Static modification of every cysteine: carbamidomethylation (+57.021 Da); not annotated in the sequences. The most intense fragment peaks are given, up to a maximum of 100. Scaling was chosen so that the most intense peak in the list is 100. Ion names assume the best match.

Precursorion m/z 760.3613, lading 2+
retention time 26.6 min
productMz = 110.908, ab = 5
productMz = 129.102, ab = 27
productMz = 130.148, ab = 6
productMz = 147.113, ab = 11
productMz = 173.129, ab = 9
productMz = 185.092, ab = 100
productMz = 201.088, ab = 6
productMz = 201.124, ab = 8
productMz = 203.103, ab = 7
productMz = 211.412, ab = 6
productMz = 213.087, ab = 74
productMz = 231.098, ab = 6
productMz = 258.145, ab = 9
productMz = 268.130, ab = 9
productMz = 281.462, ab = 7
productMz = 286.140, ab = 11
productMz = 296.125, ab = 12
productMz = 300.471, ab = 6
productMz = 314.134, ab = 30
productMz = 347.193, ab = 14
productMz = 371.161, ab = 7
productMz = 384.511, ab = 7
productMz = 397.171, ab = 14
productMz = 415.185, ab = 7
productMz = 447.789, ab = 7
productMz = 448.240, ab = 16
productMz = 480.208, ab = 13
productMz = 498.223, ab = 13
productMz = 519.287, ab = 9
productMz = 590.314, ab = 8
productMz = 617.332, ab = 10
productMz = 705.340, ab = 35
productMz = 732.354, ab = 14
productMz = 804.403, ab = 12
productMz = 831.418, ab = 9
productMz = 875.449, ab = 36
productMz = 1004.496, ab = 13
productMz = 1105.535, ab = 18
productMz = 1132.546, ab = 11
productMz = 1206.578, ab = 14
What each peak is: 147.11 y(1) +K; 347.19 y(3) +AE; 448.24 y(4) +T; 590.31 y(6) +AA; 705.34 y(7) +D; 804.40 y(8) +V; 875.45 y(9) +A; 1004.50 y(10) +E; 1105.54 y(11) +T; 1206.58 y(12) +T; 213.09 b(2) +(+26.02)-GE; 314.13 b(3) +T; 415.19 b(4) +T; 129.10 y(1)-H2O; 258.15 y(2)-H2O; 296.13 b(3)-H2O; 397.17 b(4)-H2O; 498.22 b(5)-H2O; 185.09 a(2); 286.14 a(3); 201.09 EA internal; 203.10 TT internal; 231.10 ET internal
Best hit: (+26.02)-GETTTEAVDAATAEK
Certainty: good, 85%
Competing matches: something else (speculative, 15%)
Mods: an acetaldehyde adduct on the N-terminus
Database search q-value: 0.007
Source protein: Immunoglobulin G-binding protein G (spg, P06654)
Residues: 240-254
Taxon: Streptococcus sp.
Stretches of unproven order: G1-E2, A13-E14

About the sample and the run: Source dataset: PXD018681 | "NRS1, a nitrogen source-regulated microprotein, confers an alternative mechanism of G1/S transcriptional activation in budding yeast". Taxon: Saccharomyces cerevisiae. The study characterizes NRS1 (YLR053c), a nitrogen-regulated microprotein that activates G1/S transcription in budding yeast. Anti-MYC immunoprecipitation followed by mass spectrometry compared an endogenously tagged Nrs1-13MYC strain with an untagged control strain to identify Nrs1 interaction partners. Sample details: strain: S288C (BY4741); material: cells; extract: anti-MYC immunoprecipitate. For digestion, trypsin was used. The instrument used was Q Exactive HF.